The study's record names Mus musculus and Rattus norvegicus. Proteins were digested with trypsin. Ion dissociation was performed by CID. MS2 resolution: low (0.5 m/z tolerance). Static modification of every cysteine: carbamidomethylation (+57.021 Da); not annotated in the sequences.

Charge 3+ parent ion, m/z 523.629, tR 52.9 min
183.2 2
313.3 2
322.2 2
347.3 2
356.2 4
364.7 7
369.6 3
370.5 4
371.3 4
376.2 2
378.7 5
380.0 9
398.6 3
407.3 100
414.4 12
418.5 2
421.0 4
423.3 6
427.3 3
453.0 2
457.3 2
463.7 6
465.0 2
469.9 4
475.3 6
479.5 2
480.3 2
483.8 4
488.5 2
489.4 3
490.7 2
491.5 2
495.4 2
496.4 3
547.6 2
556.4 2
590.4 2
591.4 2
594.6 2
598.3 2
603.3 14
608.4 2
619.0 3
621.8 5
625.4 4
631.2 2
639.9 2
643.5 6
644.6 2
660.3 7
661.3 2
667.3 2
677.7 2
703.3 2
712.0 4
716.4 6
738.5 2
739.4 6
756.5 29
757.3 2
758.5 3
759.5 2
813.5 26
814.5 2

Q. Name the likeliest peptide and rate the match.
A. WKQLSLPLQEAQK
How sure: 0.99

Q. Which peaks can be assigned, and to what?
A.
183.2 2 ?
313.3 2 ?
322.2 2 ?
347.3 2 ?
356.2 4 ?
364.7 7 ?
369.6 3 ?
370.5 4 ?
371.3 4 ?
376.2 2 ?
378.7 5 b6²⁺
380.0 9 ?
398.6 3 ?
407.3 100 y7²⁺
414.4 12 ?
418.5 2 ?
421.0 4 ?
423.3 6 ?
427.3 3 b7²⁺
453.0 2 ?
457.3 2 y4-H2O
463.7 6 ?
465.0 2 ?
469.9 4 ?
475.3 6 y4
479.5 2 ?
480.3 2 ?
483.8 4 b8²⁺
488.5 2 ?
489.4 3 ?
490.7 2 ?
491.5 2 ?
495.4 2 ?
496.4 3 ?
547.6 2 ?
556.4 2 ?
590.4 2 ?
591.4 2 ?
594.6 2 ?
598.3 2 ?
603.3 14 y5
608.4 2 ?
619.0 3 ?
621.8 5 ?
625.4 4 b5-H2O
631.2 2 ?
639.9 2 ?
643.5 6 b5
644.6 2 b5 iso1
660.3 7 ?
661.3 2 ?
667.3 2 ?
677.7 2 ?
703.3 2 ?
712.0 4 b12²⁺
716.4 6 y6
738.5 2 ?
739.4 6 ?
756.5 29 b6
757.3 2 b6 iso1
758.5 3 ?
759.5 2 ?
813.5 26 y7
814.5 2 y7 iso1